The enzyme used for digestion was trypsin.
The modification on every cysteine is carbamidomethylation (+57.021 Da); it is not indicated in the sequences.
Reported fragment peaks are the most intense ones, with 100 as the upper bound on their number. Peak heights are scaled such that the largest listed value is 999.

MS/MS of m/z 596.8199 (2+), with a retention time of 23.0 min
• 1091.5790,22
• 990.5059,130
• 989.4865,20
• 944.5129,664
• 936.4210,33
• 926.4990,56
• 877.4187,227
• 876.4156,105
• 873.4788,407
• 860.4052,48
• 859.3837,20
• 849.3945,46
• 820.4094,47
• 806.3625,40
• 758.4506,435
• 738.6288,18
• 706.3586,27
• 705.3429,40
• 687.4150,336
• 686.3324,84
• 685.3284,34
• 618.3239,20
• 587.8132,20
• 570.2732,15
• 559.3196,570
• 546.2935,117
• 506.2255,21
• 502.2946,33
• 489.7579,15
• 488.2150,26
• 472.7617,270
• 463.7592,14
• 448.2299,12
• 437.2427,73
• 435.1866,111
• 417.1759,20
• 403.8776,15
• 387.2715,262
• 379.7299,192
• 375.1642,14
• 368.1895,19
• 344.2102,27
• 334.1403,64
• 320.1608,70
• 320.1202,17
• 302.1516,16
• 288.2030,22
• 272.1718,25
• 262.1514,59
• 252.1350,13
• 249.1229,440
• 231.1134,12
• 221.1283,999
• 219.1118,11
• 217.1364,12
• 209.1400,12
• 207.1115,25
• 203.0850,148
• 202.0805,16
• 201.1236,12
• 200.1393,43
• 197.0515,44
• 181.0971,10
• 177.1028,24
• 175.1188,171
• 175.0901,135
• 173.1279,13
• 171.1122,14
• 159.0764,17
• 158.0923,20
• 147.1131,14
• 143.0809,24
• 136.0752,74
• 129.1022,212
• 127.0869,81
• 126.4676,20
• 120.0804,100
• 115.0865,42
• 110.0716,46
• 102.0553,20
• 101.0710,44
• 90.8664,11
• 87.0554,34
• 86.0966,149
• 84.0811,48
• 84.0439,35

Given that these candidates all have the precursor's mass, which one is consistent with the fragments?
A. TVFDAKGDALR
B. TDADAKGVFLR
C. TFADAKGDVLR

TFADAKGDVLR, option C.

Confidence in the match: 99%
Peak assignments:
221.1283,a2
944.5129,y9
559.3196,y5
249.1229,b2
758.4506,y7
873.4788,y8
687.4150,y6
472.7617,y9^2
387.2715,y3
379.7299,y7^2
175.1188,y1
86.0966,imm L/I
546.2935,y10^2
435.1866,b4
120.0804,imm F
437.2427,y8^2
320.1608,b3
334.1403,int(FAD)
926.4990,y9-18
84.0811,imm K-17
200.1393,int(AK)
806.3625,b8
502.2946,y4
344.2102,y6^2
488.2150,b5-18
1091.5790,y10
288.2030,y2
506.2255,b5
158.0923,y1-17
417.1759,b4-18
587.8132,precursor-18^2
302.1516,b3-18
463.7592,y9-18^2
231.1134,b2-18
219.1118,int(FA)